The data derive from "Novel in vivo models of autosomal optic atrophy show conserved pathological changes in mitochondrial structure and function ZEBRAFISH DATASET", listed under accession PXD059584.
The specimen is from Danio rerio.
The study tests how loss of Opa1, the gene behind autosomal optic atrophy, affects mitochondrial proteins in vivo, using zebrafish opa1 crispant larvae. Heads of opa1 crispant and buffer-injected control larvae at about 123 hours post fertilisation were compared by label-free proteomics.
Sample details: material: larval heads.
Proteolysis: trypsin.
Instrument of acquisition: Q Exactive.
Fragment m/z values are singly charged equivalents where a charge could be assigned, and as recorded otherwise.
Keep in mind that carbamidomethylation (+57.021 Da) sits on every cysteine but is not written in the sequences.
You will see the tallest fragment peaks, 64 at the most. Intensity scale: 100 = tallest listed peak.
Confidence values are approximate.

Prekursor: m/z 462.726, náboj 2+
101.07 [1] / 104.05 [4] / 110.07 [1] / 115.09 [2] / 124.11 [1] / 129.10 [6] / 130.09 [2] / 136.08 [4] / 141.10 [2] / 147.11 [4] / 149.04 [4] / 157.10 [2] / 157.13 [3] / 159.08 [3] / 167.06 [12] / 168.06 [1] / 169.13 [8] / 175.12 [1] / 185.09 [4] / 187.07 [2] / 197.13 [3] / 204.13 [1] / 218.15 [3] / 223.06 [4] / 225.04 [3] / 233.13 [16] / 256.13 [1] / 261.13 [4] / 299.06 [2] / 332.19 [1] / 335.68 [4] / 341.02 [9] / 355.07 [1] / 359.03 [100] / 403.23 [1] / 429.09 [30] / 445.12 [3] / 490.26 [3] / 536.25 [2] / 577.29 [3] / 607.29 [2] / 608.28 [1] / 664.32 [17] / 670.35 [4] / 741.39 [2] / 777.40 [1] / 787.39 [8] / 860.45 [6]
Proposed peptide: M[+15.9949]LSSSANAK, probability 0.99
Mods: oxidation on M1
Elemental formula: C36H65N11O15S
Calculated monoisotopic mass: 923.4382 Da
Share of listed intensity explained: 22%
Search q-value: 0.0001
Explained peaks:
664.32	y7
233.13	a2
129.10	y1-H2O
104.05	immonium M
147.11	y1
261.13	b2
577.29	y6
218.15	y2
197.13	b2-CH4SO
490.26	y5
130.09	y1-NH3
777.40	y8
332.19	y3
403.23	y4